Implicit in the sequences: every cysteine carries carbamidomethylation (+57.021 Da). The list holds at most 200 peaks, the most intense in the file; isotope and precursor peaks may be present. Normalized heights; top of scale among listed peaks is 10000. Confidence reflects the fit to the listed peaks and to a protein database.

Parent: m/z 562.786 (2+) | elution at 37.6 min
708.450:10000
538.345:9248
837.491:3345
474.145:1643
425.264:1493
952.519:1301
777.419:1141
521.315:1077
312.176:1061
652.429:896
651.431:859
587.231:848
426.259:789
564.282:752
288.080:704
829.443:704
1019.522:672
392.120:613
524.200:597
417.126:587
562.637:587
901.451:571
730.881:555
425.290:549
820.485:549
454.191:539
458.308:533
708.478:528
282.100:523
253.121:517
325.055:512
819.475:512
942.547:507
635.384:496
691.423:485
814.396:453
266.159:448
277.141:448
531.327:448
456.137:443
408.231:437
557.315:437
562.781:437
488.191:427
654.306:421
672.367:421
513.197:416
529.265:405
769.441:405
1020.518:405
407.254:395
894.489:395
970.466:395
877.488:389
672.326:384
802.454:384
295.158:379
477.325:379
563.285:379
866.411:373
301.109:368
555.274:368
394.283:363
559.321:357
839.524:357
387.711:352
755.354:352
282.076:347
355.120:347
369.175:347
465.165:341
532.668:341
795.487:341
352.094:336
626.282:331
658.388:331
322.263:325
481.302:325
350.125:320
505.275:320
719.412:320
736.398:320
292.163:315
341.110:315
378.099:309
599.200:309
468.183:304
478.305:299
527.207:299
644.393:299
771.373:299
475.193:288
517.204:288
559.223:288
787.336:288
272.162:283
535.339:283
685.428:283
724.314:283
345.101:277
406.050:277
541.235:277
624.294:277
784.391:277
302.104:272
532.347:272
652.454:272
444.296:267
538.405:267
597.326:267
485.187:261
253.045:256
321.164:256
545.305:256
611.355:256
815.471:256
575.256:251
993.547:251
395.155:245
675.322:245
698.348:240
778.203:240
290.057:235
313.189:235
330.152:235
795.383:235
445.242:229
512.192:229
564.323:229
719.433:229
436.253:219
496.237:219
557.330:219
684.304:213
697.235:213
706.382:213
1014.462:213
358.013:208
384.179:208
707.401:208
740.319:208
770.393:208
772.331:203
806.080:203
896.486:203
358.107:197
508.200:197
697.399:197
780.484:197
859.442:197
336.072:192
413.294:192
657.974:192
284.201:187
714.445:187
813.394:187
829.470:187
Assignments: 312.176 y2 +HR, 425.264 y3 +L, 538.345 y4 +L, 651.431 y5 +I, 708.450 y6 +G, 837.491 y7 +E, 952.519 y8 +D, 505.275 y9 2+ +G, 288.080 b3 +DGD, 417.126 b4 +E, 474.145 b5 +G, 587.231 b6 +I, 813.394 b8 +LL, 407.254 y3-H2O, 408.231 y3-NH3, 521.315 y4-NH3, 691.423 y6-NH3, 819.475 y7-H2O, 456.137 b5-H2O, 795.383 b8-H2O
Peptide: DGDEGILLHR 0.99
Mods: none
Chemical formula: C47H77N15O17
Share of listed intensity explained: 43%
Neutral mass: 1123.557 Da
Peptide ends: one end was not made by the enzyme

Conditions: The study covers Saccharomyces cerevisiae and Escherichia coli str. K-12 substr. W3110. Ball-mill lysis, acetone or methanol/chloroform protein extraction, click-chemistry biotin tagging, enrichment on amino acid-blocked streptavidin beads with DTT elution, FASP tryptic digestion; nanoLC timsTOF Pro in PASEF mode. Experimental condition: extract: newly synthesised protein eluate (amino acid-blocked streptavidin beads). enzyme=trypsin. The mass spectrometer was Bruker Daltonics timsTOF series.